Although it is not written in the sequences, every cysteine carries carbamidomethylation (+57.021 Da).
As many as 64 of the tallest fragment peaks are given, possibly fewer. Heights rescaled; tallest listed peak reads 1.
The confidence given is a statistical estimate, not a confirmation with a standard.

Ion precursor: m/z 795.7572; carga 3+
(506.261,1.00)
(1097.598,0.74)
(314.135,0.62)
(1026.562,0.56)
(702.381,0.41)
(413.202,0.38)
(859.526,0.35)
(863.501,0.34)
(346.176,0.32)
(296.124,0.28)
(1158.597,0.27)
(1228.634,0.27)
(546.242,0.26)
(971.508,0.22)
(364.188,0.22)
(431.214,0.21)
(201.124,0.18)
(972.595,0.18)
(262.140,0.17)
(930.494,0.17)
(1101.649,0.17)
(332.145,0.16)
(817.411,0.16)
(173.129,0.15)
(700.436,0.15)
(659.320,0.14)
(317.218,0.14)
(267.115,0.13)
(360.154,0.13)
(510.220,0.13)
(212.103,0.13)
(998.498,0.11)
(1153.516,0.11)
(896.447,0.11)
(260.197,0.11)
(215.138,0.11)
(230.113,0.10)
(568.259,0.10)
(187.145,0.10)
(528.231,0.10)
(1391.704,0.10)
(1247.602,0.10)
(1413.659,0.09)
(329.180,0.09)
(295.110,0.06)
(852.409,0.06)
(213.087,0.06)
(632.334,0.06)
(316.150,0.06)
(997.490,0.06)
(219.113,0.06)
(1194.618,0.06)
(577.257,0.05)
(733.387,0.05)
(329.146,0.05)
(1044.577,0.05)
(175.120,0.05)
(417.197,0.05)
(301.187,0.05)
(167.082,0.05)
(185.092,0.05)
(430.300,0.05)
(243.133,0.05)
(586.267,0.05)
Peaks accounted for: 260.197 -> y2 +LK, 317.218 -> y3 +G, 430.300 -> y4 +L, 859.526 -> y8, 972.595 -> y9 +I, 1101.649 -> y10 +E, 852.409 -> b8, 586.267 -> b11(2+) +MTS, 1413.659 -> b13 +LE, 1026.562 -> y19-H2O(2+), 1153.516 -> b11-H2O, 577.257 -> b11-H2O(2+)
Ranking:
- LAMNHLGDMTSLEISQTLLGLK: strong
Calculated mass: 2384.2444 Da; Intensity explained: 17%; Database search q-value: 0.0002; Species: Nematostella vectensis; Order not fixed by the main ion series: L1-D8, M9-S11, S15-L18, L21-K22
Probably co-isolated: HENSVFTVMENTLVGYCPVTYTTLNER (4+), giving 175.120 -> y1, 632.334 -> y5, 733.387 -> y6, 896.447 -> y7, 997.490 -> y8

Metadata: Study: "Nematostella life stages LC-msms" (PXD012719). The analysed material came from Nematostella vectensis. Proteolytic enzyme: trypsin. Spectra were acquired by HCD fragmentation; the instrument was Q Exactive.